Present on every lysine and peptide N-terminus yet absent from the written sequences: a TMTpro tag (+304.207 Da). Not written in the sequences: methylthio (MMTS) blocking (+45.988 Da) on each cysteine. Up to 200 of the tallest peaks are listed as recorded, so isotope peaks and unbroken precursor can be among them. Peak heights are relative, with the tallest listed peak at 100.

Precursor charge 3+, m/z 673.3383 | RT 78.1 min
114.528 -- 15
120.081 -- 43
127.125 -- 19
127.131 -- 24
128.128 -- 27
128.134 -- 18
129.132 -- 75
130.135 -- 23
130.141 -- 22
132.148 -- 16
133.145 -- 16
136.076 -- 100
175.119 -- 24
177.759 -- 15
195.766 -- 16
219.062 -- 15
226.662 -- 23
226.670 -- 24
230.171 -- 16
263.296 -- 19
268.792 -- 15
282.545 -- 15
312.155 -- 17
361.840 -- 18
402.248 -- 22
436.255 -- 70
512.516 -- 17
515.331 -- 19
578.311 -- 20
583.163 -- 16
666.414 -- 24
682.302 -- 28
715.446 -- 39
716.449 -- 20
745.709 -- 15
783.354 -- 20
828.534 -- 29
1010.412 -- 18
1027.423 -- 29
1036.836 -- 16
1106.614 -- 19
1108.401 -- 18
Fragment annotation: 175.119 y1 +R, 402.248 y3 +LN, 515.331 y4 +I, 715.446 y6 +SL, 828.534 y7 +L, 1106.614 y9 +DY, 436.255 b1 +M, 682.302 b3 +PC, 783.354 b4 +T, 1027.423 b6 +ED, 136.076 Y immonium, 127.125 tag reporter, 127.131 tag reporter, 128.128 tag reporter, 128.134 tag reporter, 129.132 tag reporter, 130.135 tag reporter, 130.141 tag reporter, 132.148 tag reporter, 133.145 tag reporter, 716.449 y6 iso1
Peptide call: MPCTEDYLSLILNR (prob. 99%)
Modifications: only the fixed ones
Calculated monoisotopic mass: 2017.0007 Da
Error: -3.8 ppm
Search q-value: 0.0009
Taxon: Bos taurus
Residues the ladder does not order: P2-C3, S9-L10, L12-N13

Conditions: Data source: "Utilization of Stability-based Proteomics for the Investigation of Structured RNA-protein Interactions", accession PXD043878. Biological source: Homo sapiens. The sample: strain: LNCaP; material: nuclear lysate. Proteolysis: trypsin. MS/MS on Orbitrap Exploris 480, fragmentation by HCD.